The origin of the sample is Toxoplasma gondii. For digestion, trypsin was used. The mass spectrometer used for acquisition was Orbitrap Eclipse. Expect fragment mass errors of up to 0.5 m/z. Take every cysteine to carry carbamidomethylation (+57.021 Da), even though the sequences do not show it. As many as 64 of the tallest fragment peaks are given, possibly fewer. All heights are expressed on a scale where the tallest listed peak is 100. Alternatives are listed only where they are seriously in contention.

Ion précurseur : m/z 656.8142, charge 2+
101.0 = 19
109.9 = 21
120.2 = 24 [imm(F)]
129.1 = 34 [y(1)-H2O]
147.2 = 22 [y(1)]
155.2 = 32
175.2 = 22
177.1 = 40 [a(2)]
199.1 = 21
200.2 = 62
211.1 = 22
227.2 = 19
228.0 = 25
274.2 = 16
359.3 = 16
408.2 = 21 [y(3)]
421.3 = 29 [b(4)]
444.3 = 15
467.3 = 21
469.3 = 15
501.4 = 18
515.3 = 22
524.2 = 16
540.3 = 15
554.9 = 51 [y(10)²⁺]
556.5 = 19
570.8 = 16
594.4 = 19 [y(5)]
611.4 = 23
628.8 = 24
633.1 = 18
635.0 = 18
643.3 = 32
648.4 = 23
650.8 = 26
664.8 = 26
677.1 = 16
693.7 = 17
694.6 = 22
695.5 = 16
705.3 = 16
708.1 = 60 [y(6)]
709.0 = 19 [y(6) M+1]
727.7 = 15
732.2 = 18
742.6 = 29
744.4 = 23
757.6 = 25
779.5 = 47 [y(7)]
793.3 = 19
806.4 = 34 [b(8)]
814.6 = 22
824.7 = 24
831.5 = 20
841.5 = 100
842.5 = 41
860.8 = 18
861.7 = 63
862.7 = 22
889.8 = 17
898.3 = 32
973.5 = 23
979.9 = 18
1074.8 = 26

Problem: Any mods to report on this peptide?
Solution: No, there is none to report.

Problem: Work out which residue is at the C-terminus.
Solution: Lysine, symbol K.

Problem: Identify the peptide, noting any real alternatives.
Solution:
1. GFESLANSVTCK (near certain)